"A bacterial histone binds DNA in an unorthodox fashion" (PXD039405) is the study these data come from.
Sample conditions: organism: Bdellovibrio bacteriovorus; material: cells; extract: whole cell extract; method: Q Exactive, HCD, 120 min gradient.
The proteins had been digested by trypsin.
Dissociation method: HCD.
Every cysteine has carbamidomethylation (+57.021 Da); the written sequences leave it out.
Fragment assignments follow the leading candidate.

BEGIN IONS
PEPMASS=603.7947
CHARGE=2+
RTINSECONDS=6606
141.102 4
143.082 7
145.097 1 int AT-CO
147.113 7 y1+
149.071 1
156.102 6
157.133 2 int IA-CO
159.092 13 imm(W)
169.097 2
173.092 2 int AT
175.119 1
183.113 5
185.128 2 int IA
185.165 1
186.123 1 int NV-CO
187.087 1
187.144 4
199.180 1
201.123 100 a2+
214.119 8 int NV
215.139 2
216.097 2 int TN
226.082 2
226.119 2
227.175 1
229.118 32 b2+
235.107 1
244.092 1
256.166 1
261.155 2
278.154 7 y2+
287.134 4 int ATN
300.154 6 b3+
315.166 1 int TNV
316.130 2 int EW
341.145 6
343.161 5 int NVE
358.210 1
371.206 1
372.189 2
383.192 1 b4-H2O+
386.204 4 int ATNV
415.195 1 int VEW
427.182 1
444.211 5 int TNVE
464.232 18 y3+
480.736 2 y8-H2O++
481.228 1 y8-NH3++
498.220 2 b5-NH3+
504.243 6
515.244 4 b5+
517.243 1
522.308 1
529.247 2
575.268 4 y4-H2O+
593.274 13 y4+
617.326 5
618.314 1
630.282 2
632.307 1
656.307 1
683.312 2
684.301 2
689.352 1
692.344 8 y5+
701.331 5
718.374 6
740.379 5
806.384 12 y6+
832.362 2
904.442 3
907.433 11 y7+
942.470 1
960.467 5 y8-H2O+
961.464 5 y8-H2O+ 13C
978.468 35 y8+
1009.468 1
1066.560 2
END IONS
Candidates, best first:
#1 DIATNVEWMK: very strong
PTMs: none; Molecular formula: C53H83N13O17S; Theoretical neutral mass: 1205.5751 Da; Explained intensity: 75%; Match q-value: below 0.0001; Protein's organism: Bdellovibrio bacteriovorus; Measured neutral mass: 1205.575 Da; Order taken from the database: D1-I2